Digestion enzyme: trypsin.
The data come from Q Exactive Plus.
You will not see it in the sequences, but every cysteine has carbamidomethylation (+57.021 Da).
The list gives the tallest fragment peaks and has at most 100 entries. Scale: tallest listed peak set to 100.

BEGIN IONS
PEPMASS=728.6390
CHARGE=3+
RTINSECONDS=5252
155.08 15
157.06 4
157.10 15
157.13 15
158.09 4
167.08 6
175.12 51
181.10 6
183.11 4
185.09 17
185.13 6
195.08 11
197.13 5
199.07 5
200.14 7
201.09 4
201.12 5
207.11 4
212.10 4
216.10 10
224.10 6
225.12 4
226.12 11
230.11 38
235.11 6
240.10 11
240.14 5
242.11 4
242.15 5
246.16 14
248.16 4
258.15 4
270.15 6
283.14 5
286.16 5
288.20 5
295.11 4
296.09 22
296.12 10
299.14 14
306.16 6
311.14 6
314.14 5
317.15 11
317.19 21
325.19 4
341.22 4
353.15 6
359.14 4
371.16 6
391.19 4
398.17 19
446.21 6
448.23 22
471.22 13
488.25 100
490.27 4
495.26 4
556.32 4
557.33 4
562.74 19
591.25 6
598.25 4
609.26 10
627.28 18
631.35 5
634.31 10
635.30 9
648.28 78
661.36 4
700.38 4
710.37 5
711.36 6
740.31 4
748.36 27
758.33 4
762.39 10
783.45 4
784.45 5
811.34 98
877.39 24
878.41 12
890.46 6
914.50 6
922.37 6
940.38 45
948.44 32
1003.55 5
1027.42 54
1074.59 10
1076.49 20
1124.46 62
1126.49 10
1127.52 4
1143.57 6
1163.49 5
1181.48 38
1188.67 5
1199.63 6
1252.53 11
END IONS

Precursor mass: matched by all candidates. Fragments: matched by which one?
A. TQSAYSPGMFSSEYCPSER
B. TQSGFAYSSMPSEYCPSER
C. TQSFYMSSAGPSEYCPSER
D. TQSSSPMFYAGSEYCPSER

Which one? C, TQSFYMSSAGPSEYCPSER.

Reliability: secure
Fragment annotation:
| m/z | ion |
|---|---|
| 175.12 | y1 |
| 391.19 | y3 |
| 488.25 | y4 |
| 648.28 | y5 |
| 811.34 | y6 |
| 940.38 | y7 |
| 1027.42 | y8 |
| 1124.46 | y9 |
| 562.74 | y9++ |
| 1181.48 | y10 |
| 591.25 | y10++ |
| 1252.53 | y11 |
| 230.11 | b2 |
| 317.15 | b3 |
| 627.28 | b5 |
| 758.33 | b6 |
| 158.09 | y1-NH3 |
| 286.16 | y2-H2O |
| 471.22 | y4-NH3 |
| 922.37 | y7-H2O |
| 1163.49 | y10-H2O |
| 212.10 | b2-H2O |
| 299.14 | b3-H2O |
| 446.21 | b4-H2O |
| 609.26 | b5-H2O |
| 740.31 | b6-H2O |
| 155.08 | internal GP |
| 157.10 | internal PS-CO |
| 167.08 | internal PS-H2O |
| 185.09 | internal PS |
| 207.11 | internal SF-CO |
| 216.10 | internal QS |
| 224.10 | internal GPS-H2O |
| 226.12 | internal AGP |
| 235.11 | internal SF |
| 242.11 | internal GPS |
| 283.14 | internal FY-CO |
| 295.11 | internal YM |
| 296.12 | internal PSE-H2O |
| 311.14 | internal FY |
| 314.14 | internal PSE |
| 371.16 | internal GPSE |
| 398.17 | internal SFY |